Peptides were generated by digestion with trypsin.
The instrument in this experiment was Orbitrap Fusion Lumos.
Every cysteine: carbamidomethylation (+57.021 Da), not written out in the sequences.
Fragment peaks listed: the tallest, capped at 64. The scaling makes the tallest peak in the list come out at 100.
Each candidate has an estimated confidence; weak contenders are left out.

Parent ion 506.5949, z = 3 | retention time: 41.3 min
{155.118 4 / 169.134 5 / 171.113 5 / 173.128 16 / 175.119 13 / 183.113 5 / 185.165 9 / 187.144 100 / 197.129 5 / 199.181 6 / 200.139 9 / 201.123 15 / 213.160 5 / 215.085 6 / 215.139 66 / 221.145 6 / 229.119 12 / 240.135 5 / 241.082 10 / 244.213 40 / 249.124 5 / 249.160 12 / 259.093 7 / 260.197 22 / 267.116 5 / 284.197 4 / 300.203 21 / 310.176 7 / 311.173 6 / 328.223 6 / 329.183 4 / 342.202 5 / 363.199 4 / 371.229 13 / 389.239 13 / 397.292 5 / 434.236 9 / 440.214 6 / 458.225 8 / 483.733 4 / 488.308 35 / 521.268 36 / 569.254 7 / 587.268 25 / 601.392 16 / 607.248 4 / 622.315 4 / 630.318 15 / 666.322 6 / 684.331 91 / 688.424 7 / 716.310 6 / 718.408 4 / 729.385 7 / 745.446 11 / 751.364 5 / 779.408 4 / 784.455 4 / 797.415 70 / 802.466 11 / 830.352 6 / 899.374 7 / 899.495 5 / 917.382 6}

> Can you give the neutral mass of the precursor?
1516.763 Da, from (m/z − 1.00728) × 3.

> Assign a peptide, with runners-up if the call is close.
KAEEEEGGSLVEIK
Estimated confidence: secure

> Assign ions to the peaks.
{"y4": 488.308, "b5": 587.268, "y2": 260.197, "y5": 601.392, "y3": 389.239, "y3-H2O": 371.229, "y8": 802.466, "y7": 745.446, "b2": 200.139, "b4": 458.225, "b5-H2O": 569.254, "y6": 688.424, "b9-H2O": 899.374, "b8": 830.352, "b9": 917.382, "b3-H2O": 311.173, "b4-H2O": 440.214, "b6": 716.310, "internal-LVE": 342.202, "b2-NH3": 183.113, "b3": 329.183, "y8-H2O": 784.455}